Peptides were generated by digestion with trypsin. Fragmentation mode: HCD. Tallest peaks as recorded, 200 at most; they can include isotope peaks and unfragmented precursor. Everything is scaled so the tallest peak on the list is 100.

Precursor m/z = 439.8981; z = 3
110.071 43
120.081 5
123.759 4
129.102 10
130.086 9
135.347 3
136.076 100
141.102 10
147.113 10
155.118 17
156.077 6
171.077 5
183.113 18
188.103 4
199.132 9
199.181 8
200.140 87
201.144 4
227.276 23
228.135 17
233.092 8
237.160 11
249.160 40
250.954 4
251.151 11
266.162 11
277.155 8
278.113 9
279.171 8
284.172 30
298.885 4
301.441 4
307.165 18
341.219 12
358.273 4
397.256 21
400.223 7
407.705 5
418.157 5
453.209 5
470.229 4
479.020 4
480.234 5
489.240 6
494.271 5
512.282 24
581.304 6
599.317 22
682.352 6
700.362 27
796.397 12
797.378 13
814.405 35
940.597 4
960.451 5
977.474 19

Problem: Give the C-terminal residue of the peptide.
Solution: Lysine [K].

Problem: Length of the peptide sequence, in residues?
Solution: Number of residues: 11.

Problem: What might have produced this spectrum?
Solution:
1) NLLYNTSDLHK (firm)

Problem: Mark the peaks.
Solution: 110.071 imm. H, 129.102 y1-H2O, 130.086 y1-NH3, 136.076 imm. Y, 147.113 y1, 199.132 y3^2, 200.140 a2, 201.144 a2 M+1, 228.135 b2, 249.160 LY-CO internal, 251.151 LH internal, 266.162 y2-H2O, 277.155 LY internal, 278.113 YN internal, 284.172 y2, 341.219 b3, 397.256 y3, 407.705 y7^2, 418.157 NTSD internal, 453.209 SDLH internal, 480.234 y8-H2O^2, 489.240 y8^2, 494.271 y4-H2O, 512.282 y4, 581.304 y5-H2O, 599.317 y5, 682.352 y6-H2O, 700.362 y6, 796.397 y7-H2O, 797.378 y7-NH3, 814.405 y7, 960.451 y8-NH3, 977.474 y8